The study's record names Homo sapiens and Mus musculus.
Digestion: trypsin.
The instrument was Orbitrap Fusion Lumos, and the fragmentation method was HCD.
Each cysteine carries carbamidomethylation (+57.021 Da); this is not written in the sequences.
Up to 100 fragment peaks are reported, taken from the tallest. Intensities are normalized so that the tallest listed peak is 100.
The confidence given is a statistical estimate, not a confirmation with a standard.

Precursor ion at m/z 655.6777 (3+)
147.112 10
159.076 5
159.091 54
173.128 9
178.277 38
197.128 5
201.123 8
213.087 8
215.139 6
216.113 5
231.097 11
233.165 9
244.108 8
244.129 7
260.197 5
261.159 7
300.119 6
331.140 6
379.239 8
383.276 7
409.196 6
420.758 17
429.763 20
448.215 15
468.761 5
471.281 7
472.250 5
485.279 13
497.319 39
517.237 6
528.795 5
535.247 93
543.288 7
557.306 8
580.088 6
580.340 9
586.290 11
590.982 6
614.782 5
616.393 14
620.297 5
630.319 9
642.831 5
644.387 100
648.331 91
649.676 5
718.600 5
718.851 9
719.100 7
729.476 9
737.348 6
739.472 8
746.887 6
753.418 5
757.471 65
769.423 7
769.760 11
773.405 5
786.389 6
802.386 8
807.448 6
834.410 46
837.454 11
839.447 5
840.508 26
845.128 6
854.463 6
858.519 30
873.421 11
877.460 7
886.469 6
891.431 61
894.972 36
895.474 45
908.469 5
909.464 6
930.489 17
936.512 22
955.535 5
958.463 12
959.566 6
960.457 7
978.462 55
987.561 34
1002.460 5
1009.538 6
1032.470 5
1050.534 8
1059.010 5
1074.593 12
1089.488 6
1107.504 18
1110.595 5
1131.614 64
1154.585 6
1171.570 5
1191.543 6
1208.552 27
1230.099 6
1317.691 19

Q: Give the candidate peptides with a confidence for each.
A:
1) RILNFLTESGWISRDAS	0.99

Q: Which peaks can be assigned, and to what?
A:
  159.076 y2-H2O
  159.091 W immonium
  173.128 internal IS-CO
  197.128 internal LT-H2O
  201.123 internal IS
  213.087 internal TE-H2O
  215.139 internal LT
  216.113 internal GW-CO
  231.097 internal TE
  233.165 internal FL-CO
  244.108 internal GW
  261.159 internal FL
  331.140 internal SGW
  379.239 b6++
  383.276 b3
  409.196 y7-NH3++
  420.758 b7-H2O++
  429.763 b7++
  448.215 y4
  472.250 internal ISRD
  485.279 b8-H2O++
  497.319 b4
  517.237 y5-H2O
  528.795 b9-H2O++
  535.247 y5
  557.306 b10-H2O++
  616.393 a5
  630.319 y6-H2O
  644.387 b5
  648.331 y6
  649.676 precursor-H2O+++
  729.476 a6
  757.471 b6
  834.410 y7
  837.454 b14++
  840.508 b7-H2O
  858.519 b7
  873.421 y8-H2O
  891.431 y8
  894.972 b15++
  895.474 b15++ iso1
  930.489 b16++
  959.566 a8
  960.457 y9-H2O
  978.462 y9
  987.561 b8
  1074.593 b9
  1089.488 y10-H2O
  1107.504 y10
  1131.614 b10
  1208.552 y11
  1317.691 b11

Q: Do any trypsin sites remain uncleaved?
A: 2 missed: after R1 and R14.

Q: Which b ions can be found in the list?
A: b3, b4, b5, b6, b7, b8, b9, b10, b11, b14, b15 and b16.

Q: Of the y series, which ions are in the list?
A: y4, y5, y6, y7, y8, y9, y10 and y11.